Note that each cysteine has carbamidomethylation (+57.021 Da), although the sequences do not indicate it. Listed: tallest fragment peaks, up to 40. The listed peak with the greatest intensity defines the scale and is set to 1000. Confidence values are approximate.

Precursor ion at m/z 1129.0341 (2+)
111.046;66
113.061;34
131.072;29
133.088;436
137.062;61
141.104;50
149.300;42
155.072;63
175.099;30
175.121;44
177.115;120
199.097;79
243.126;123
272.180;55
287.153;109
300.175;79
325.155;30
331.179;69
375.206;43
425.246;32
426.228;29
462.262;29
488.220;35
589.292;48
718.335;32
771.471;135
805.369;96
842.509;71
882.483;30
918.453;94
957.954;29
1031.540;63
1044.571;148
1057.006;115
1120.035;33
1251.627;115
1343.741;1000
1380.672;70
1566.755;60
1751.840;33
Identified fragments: 175.121: y1 +R; 426.228: y3 +NH; 589.292: y4 +Y; 718.335: y5 +E; 805.369: y6 +S; 918.453: y7 +L; 1031.540: y8 +I; 1251.627: y10 +GY; 1380.672: y11 +E; 1566.755: y12 +W; 1751.840: y14 +GQ; 957.954: y15++ +Y; 1057.006: y17++ +PT; 325.155: b4-H2O; 488.220: b5-H2O; 1120.035: precursor-H2O++
Shortlist:
* GSPTYGQWEGYILSEYNHR (confidence 0.99)
Molecular formula: C102H141N27O32
Calculated mass: 2256.0236 Da
Error: +13.3 ppm
Intensity explained: 24%
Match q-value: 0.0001
Protein: dTDP-4-dehydrorhamnose 3,5-epimerase (rfbC, A0A2R7ZXA5)
Position in protein: 91-109
Protein's organism: Carnobacterium divergens
Observed mass: 2256.054 Da
Order not fixed by the main ion series: G1-S2, P3-T4, G6-Q7, G10-Y11, N17-H18

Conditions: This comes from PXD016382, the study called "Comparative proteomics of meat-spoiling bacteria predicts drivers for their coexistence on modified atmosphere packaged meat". Recorded for this sample: material: bacterial cells; medium: meat simulation medium; time: exponential growth phase. Protein digestion was performed with trypsin. Mass spectrometer Q Exactive HF-X, fragmentation HCD.